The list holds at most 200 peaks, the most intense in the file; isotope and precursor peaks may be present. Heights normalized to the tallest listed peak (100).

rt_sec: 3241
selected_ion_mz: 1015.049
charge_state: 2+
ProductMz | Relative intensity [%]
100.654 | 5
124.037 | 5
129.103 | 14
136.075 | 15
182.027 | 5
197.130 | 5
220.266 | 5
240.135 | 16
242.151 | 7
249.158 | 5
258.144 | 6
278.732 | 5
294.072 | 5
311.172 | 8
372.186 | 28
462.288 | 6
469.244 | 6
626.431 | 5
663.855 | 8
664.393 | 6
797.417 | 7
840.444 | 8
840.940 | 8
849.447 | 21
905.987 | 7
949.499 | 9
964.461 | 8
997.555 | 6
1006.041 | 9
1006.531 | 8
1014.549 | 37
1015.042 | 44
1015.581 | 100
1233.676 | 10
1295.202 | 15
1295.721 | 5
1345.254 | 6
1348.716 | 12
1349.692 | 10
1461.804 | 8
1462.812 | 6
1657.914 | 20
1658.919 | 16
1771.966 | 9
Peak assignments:
- 1233.676: y10
- 1348.716: y11
- 1461.804: y12
- 1657.914: y14
- 1771.966: y15
- 258.144: b2
- 372.186: b3
- 469.244: b4
- 849.447: b14 2+
- 905.987: b15 2+
- 949.499: b16 2+
- 240.135: b2-H2O
- 840.444: b14-H2O 2+
- 1006.041: precursor-H2O 2+
- 197.130: int PV
- 311.172: int NPV
- 840.940: b14-H2O 2+ iso1
- 1462.812: y12 iso1
- 1658.919: y14 iso1
Sequence: EKNPVIDLLRQEFDLSI
ID confidence: fairly high
Also possible: n/a
Mods: none
Bonds covered: 9 of 16
Species: Cellulophaga lytica

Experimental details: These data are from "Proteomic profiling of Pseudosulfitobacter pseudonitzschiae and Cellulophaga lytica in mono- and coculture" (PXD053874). The study's record names Cellulophaga lytica and Pseudosulfitobacter pseudonitzschiae. Sample details: material: cells from agar colonies; medium: RMAR agar (1.2% agar). The peptides come from proteins digested with trypsin. Measured on Orbitrap Exploris 480 (HCD).